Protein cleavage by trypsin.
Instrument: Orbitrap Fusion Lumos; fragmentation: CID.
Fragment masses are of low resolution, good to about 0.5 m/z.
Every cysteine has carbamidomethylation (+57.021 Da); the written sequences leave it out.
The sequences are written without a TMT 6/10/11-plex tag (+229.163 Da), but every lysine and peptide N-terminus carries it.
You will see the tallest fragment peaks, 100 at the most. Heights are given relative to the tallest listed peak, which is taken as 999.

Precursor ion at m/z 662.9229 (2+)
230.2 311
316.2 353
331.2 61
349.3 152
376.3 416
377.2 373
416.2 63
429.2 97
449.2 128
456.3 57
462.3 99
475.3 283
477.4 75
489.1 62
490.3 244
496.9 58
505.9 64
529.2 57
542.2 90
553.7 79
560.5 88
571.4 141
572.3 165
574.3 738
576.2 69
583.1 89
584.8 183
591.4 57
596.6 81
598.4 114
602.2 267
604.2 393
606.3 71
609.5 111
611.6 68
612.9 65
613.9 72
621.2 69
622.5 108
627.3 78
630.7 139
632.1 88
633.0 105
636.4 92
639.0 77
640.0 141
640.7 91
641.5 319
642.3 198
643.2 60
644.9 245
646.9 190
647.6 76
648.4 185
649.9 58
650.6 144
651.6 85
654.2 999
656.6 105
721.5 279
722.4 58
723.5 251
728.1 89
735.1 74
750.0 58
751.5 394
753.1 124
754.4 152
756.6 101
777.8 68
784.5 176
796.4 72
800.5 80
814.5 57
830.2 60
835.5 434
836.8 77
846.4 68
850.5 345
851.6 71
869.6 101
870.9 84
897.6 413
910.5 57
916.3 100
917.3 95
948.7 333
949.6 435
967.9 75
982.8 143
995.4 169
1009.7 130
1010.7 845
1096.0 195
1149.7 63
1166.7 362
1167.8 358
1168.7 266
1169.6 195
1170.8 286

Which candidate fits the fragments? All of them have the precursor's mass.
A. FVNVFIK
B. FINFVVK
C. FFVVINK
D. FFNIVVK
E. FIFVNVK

Answer: B
b and y ion matches: 9 for A, 12 for B, 8 for C, 8 for D and 8 for E.

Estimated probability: 0.99
Annotated peaks:
* 349.3 = a1
* 376.3 = y1
* 462.3 = a2
* 475.3 = y2
* 490.3 = b2
* 574.3 = y3
* 604.2 = b3
* 654.2 = prec-H2O²⁺
* 721.5 = y4
* 722.4 = y4 M+1
* 751.5 = b4
* 835.5 = y5
* 850.5 = b5
* 851.6 = b5 M+1
* 948.7 = y6
* 949.6 = b6